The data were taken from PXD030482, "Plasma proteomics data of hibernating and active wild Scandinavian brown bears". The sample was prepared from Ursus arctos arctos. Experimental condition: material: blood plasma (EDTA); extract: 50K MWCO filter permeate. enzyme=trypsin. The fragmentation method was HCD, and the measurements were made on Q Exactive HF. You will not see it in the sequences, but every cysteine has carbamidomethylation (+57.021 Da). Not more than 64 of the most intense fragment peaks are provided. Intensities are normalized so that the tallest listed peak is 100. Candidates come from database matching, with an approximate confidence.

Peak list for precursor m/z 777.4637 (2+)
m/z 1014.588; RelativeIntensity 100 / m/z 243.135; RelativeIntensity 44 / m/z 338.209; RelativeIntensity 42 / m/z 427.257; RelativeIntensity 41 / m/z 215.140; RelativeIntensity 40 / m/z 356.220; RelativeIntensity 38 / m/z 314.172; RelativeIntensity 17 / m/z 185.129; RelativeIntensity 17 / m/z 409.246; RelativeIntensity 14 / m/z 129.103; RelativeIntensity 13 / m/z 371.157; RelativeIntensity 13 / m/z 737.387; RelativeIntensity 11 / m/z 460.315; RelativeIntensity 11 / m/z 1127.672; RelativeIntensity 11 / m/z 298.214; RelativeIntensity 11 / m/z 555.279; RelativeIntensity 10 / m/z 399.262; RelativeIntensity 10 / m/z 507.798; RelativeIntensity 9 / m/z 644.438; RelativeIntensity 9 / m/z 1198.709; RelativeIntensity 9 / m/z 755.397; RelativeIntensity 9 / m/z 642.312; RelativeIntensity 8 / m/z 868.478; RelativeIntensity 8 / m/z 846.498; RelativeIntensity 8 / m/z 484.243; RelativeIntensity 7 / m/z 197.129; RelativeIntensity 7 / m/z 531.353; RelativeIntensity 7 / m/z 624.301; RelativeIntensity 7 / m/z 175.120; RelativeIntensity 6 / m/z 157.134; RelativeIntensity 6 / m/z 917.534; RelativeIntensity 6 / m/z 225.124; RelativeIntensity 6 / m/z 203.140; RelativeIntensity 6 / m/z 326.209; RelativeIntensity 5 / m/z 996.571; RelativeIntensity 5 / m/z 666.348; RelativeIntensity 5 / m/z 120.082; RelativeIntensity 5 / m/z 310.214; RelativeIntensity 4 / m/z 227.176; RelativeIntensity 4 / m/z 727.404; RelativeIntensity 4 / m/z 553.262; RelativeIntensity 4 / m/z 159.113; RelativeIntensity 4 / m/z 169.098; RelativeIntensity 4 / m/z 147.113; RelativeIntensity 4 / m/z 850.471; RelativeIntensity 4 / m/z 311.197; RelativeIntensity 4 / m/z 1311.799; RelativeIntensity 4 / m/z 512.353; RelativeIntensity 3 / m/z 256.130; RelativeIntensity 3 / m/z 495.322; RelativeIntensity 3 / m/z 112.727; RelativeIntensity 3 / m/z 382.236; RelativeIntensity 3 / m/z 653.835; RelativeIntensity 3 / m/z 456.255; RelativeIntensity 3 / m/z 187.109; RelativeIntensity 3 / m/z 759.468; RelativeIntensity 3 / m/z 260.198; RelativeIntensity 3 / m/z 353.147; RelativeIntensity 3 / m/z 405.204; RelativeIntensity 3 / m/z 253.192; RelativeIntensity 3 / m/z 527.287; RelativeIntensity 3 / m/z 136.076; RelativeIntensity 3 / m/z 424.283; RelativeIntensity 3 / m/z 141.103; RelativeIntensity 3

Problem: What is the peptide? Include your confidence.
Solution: EILALPASDLASLLK
Probability correct: 0.99
Alternatives: none

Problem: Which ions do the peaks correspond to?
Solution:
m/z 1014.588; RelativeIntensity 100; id y10 / m/z 243.135; RelativeIntensity 44; id b2 / m/z 338.209; RelativeIntensity 42; id b3-18 / m/z 427.257; RelativeIntensity 41; id b4 / m/z 215.140; RelativeIntensity 40; id a2 / m/z 356.220; RelativeIntensity 38; id b3 / m/z 314.172; RelativeIntensity 17; id unassigned / m/z 185.129; RelativeIntensity 17; id internal LA / m/z 409.246; RelativeIntensity 14; id b4-18 / m/z 129.103; RelativeIntensity 13; id y1-18 / m/z 371.157; RelativeIntensity 13; id internal PASD / m/z 737.387; RelativeIntensity 11; id unassigned / m/z 460.315; RelativeIntensity 11; id y4 / m/z 1127.672; RelativeIntensity 11; id y11 / m/z 298.214; RelativeIntensity 11; id internal ILA / m/z 555.279; RelativeIntensity 10; id internal PASDLA / m/z 399.262; RelativeIntensity 10; id a4 / m/z 507.798; RelativeIntensity 9; id y10^2 / m/z 644.438; RelativeIntensity 9; id y6 / m/z 1198.709; RelativeIntensity 9; id y12 / m/z 755.397; RelativeIntensity 9; id unassigned / m/z 642.312; RelativeIntensity 8; id unassigned / m/z 868.478; RelativeIntensity 8; id unassigned / m/z 846.498; RelativeIntensity 8; id y8 / m/z 484.243; RelativeIntensity 7; id internal PASDL / m/z 197.129; RelativeIntensity 7; id unassigned / m/z 531.353; RelativeIntensity 7; id y5 / m/z 624.301; RelativeIntensity 7; id unassigned / m/z 175.120; RelativeIntensity 6; id unassigned / m/z 157.134; RelativeIntensity 6; id internal LA-28 / m/z 917.534; RelativeIntensity 6; id y9 / m/z 225.124; RelativeIntensity 6; id b2-18 / m/z 203.140; RelativeIntensity 6; id unassigned / m/z 326.209; RelativeIntensity 5; id unassigned / m/z 996.571; RelativeIntensity 5; id y10-18 / m/z 666.348; RelativeIntensity 5; id unassigned / m/z 120.082; RelativeIntensity 5; id unassigned / m/z 310.214; RelativeIntensity 4; id unassigned / m/z 227.176; RelativeIntensity 4; id internal IL / m/z 727.404; RelativeIntensity 4; id unassigned / m/z 553.262; RelativeIntensity 4; id unassigned / m/z 159.113; RelativeIntensity 4; id unassigned / m/z 169.098; RelativeIntensity 4; id internal PA / m/z 147.113; RelativeIntensity 4; id y1 / m/z 850.471; RelativeIntensity 4; id unassigned / m/z 311.197; RelativeIntensity 4; id unassigned / m/z 1311.799; RelativeIntensity 4; id y13 / m/z 512.353; RelativeIntensity 3; id unassigned / m/z 256.130; RelativeIntensity 3; id internal PAS / m/z 495.322; RelativeIntensity 3; id unassigned / m/z 112.727; RelativeIntensity 3; id unassigned / m/z 382.236; RelativeIntensity 3; id unassigned / m/z 653.835; RelativeIntensity 3; id unassigned / m/z 456.255; RelativeIntensity 3; id unassigned / m/z 187.109; RelativeIntensity 3; id unassigned / m/z 759.468; RelativeIntensity 3; id y7 / m/z 260.198; RelativeIntensity 3; id y2 / m/z 353.147; RelativeIntensity 3; id unassigned / m/z 405.204; RelativeIntensity 3; id unassigned / m/z 253.192; RelativeIntensity 3; id unassigned / m/z 527.287; RelativeIntensity 3; id unassigned / m/z 136.076; RelativeIntensity 3; id unassigned / m/z 424.283; RelativeIntensity 3; id unassigned / m/z 141.103; RelativeIntensity 3; id internal PA-28

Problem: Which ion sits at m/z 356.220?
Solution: Peak at m/z 356.220, assigned b3: the first 3 residues (EIL), charge 1+.

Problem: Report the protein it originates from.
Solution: Sex hormone-binding globulin (SHBG, A0A452QA18, Ursus americanus), residues 327 to 341; the same sequence is also encoded elsewhere (other genes: 1).

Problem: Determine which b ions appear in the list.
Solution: b2, b3 and b4.